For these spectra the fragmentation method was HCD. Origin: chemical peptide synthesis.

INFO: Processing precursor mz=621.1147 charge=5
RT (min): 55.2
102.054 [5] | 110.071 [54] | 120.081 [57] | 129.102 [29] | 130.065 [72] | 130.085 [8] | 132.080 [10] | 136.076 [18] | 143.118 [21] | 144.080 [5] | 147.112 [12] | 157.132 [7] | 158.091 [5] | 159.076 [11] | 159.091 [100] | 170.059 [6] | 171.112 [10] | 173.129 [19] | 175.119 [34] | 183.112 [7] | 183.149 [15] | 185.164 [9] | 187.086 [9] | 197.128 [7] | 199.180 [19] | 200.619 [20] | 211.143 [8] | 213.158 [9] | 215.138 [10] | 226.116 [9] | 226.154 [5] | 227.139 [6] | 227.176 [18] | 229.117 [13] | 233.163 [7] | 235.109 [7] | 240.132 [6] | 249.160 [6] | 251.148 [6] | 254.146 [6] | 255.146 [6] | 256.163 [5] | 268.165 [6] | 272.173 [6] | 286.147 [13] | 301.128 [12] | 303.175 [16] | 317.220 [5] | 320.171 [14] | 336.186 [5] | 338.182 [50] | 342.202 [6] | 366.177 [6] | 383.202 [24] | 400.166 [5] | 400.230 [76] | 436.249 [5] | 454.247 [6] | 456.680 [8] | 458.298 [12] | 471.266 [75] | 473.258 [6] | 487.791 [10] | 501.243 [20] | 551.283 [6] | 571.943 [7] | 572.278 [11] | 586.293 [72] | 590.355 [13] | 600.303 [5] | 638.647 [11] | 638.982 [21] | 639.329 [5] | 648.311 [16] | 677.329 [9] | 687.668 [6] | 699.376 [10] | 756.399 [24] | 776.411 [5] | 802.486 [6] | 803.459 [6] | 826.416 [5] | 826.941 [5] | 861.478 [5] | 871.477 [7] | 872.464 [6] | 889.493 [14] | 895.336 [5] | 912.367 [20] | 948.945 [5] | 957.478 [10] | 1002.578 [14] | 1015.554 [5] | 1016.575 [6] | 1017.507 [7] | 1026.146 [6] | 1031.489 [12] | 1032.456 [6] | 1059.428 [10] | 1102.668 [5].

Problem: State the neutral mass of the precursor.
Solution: M = (m/z − 1.00728) × 5 = 3100.537 Da.

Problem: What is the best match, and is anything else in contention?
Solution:
- SLHYFKLLPDWNHFDFVWGLDAPQR [near certain, 99%]

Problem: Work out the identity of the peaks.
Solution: y1 = 175.119 | y2 = 303.175 | y3 = 400.230 | y3^2 = 200.619 | y4 = 471.266 | y5 = 586.293 | y6 = 699.376 | y7 = 756.399 | b3 = 338.182 | b4 = 501.243 | b5 = 648.311 | b6 = 776.411 | b7 = 889.493 | b8 = 1002.578 | b13^2 = 826.416 | b13^3 = 551.283 | b14^3 = 600.303 | b15^2 = 957.478 | b15^3 = 638.647 | b16^3 = 687.668 | y1-NH3 = 158.091 | y2-NH3 = 286.147 | y3-NH3 = 383.202 | y4-NH3 = 454.247 | b2-H2O = 183.112 | b3-H2O = 320.171 | b7-H2O = 871.477 | b7-NH3 = 872.464 | b7-H2O^2 = 436.249 | b15-NH3^2 = 948.945 | a2 = 173.129 | internal GL-CO = 143.118 | internal GL = 171.112 | internal LP-CO = 183.149 | internal LL-CO = 199.180 | internal LP = 211.143 | internal PQ = 226.116 | internal LL = 227.176 | internal LD = 229.117 | internal LH = 251.148 | internal HY = 301.128 | imm H = 110.071 | imm F = 120.081 | imm Y = 136.076 | imm W = 159.091 | b15^3 iso1 = 638.982

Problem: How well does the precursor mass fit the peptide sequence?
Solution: Calc. m/z 621.1142, error +0.7 ppm.